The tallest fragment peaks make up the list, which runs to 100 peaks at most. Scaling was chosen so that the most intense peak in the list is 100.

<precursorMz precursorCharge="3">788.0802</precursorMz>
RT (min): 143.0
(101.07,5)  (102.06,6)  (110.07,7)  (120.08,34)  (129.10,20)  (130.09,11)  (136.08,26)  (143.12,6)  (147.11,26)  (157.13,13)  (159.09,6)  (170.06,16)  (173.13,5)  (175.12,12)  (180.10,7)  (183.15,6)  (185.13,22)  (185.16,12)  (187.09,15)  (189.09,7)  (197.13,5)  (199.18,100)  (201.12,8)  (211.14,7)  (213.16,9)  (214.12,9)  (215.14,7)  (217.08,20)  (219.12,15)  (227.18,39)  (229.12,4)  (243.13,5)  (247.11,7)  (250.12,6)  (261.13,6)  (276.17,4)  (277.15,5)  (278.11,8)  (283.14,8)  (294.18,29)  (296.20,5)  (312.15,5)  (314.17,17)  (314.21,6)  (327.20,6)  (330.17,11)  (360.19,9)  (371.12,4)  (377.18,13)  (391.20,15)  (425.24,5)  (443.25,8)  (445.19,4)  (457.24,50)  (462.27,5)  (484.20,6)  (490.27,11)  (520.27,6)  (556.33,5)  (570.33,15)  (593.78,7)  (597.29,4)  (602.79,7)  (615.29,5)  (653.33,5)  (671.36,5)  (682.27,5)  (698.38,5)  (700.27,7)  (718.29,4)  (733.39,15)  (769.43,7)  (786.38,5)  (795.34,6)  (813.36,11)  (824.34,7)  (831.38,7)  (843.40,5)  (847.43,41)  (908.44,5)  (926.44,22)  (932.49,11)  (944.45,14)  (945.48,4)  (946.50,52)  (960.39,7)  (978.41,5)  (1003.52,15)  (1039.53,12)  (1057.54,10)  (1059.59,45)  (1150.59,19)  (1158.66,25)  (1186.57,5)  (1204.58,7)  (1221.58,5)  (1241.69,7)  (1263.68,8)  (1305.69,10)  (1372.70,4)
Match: LISELDDGTLM[Oxidation]VLVNYIYFK (99%)
Formula: C110H172N22O33S
Explained intensity: 72%
Backbone bonds with an ion: 17 of 19
From protein: Serine (or cysteine) peptidase inhibitor, clade A, member 3K (Serpina3k, A0A0R4J0I1)
Protein positions: 194-213
Protein's organism: Mus musculus
Residues the ladder does not order: D7-G8
Labelled peaks:
| m/z | ion |
|---|---|
| 102.06 | imm(E) |
| 120.08 | imm(F) |
| 129.10 | y_1-H2O |
| 130.09 | y_1-NH3 |
| 136.08 | imm(Y) |
| 147.11 | y_1 |
| 173.13 | IS-CO internal |
| 185.16 | VL-CO internal |
| 189.09 | SE-CO internal |
| 197.13 | TL-H2O internal |
| 199.18 | a_2 |
| 201.12 | IS internal |
| 213.16 | VL internal |
| 214.12 | VN internal |
| 215.14 | TL internal |
| 217.08 | SE internal |
| 219.12 | M[Oxidation]V-CO internal |
| 227.18 | b_2 |
| 229.12 | LD internal |
| 243.13 | EL internal |
| 247.11 | M[Oxidation]V internal |
| 250.12 | NY-CO internal |
| 261.13 | LM[Oxidation] internal |
| 276.17 | y_2-H2O |
| 277.15 | y_2-NH3 |
| 278.11 | NY internal |
| 294.18 | y_2 |
| 296.20 | b_3-H2O |
| 312.15 | ISE-H2O internal |
| 314.21 | b_3 |
| 327.20 | LVN internal |
| 330.17 | ISE internal |
| 360.19 | LM[Oxidation]V internal |
| 377.18 | VNY internal |
| 391.20 | NYI internal |
| 425.24 | b_4-H2O |
| 443.25 | b_4 |
| 445.19 | SELD internal |
| 457.24 | y_3 |
| 490.27 | LVNY internal |
| 556.33 | b_5 |
| 570.33 | y_4 |
| 671.36 | b_6 |
| 733.39 | y_5 |
| 843.40 | b_8 |
| 847.43 | y_6 |
| 926.44 | b_9-H2O |
| 944.45 | b_9 |
| 946.50 | y_7 |
| 1039.53 | b_10-H2O |
| 1057.54 | b_10 |
| 1059.59 | y_8 |
| 1158.66 | y_9 |
| 1186.57 | b_11-H2O |
| 1204.58 | b_11 |
| 1241.69 | y_10-CH4SO |
| 1305.69 | y_10 |

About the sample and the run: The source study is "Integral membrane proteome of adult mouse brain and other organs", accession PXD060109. Organism: Mus musculus. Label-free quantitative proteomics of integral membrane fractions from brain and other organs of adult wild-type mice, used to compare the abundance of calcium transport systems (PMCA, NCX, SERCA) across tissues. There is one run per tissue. Conditions of this sample: genotype: wild type; material: lung; extract: integral membrane fraction (carbonate-extracted); time: adult. Protease used: trypsin.